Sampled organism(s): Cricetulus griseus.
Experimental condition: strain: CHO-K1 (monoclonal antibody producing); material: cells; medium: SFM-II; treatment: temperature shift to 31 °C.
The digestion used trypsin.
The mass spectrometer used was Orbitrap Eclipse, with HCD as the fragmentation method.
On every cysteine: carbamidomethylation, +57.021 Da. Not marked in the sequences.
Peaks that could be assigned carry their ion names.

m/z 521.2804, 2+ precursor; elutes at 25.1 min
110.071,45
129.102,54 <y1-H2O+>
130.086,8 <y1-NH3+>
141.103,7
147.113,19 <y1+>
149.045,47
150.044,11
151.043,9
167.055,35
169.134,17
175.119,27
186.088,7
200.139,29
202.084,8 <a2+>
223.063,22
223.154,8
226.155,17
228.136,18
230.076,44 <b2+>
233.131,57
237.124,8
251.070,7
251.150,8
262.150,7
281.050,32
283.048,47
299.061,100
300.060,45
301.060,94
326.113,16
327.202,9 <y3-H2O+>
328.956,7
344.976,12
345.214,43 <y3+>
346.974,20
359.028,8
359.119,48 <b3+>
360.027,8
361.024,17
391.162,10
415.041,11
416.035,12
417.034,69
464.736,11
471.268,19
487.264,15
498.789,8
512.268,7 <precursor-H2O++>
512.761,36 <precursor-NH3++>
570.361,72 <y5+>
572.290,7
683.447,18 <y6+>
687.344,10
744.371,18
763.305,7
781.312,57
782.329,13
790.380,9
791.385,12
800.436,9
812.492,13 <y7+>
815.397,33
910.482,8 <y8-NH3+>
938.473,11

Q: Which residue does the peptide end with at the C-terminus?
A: The residue is lysine (K).

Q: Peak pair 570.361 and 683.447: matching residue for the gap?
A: That is a gap of 113.086, so it matches leucine or isoleucine (L/I) (residue mass 113.084).

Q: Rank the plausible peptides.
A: NDEIPKPTK, probability 99%

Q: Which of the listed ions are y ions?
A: y1, y3, y5, y6 and y7.

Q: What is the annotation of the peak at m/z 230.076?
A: m/z 230.076 is due to b2+, that is, the first 2 residues (ND), charge 1+.